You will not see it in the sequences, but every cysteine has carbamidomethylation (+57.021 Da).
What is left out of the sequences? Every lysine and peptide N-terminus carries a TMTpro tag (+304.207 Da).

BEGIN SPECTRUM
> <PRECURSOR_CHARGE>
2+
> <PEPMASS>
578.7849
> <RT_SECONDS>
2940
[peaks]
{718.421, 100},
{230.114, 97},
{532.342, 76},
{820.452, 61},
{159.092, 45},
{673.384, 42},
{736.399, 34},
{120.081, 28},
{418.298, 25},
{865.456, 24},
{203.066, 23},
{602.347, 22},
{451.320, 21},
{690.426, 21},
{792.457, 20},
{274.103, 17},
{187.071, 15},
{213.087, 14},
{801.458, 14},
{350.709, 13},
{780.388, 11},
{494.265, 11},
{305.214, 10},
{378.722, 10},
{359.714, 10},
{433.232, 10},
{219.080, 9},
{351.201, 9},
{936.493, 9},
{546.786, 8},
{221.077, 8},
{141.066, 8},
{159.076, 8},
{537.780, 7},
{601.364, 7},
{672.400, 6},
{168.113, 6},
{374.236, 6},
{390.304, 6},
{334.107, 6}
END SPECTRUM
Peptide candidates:
1. INWM(+15.99)ADS	99%
Modified residues: oxidation on M4 | Molecular formula: C44[13C]7H78N10[15N]2O16S | Calculated mass: 1155.5555 Da | Precursor error: -0.2 ppm | Bonds covered: 5 of 6 | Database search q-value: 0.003 | Protein: Malonyl-CoA decarboxylase, mitochondrial (Mlycd, Q99J39) | Protein positions: 432-438 | Organism: Mus musculus | Neutral mass: 1155.555 Da | Cleavage: one end was not made by the enzyme
Fragment assignments:
* 221.077 = y2 +DS
* 418.298 = b1 +I
* 532.342 = b2 +N
* 718.421 = b3 +W
* 865.456 = b4 +M(+15.99)
* 936.493 = b5 +A
* 203.066 = y2-H2O
* 274.103 = y3-H2O
* 801.458 = b4-CH4SO
* 390.304 = a1
* 690.426 = a3
* 546.786 = p-CH4SO^2
* 159.076 = AD-CO internal
* 187.071 = AD internal
* 219.080 = M(+15.99)A internal
* 334.107 = M(+15.99)AD internal
* 159.092 = imm W
* 305.214 = intact tag

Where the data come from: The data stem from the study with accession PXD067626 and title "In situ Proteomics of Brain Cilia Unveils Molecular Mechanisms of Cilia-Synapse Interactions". Species: Mus musculus. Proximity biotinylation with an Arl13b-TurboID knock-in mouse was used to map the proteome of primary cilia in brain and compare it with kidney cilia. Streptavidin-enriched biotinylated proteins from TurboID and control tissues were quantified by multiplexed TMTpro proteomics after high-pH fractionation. Protease for the digest: trypsin. Fragmented using HCD.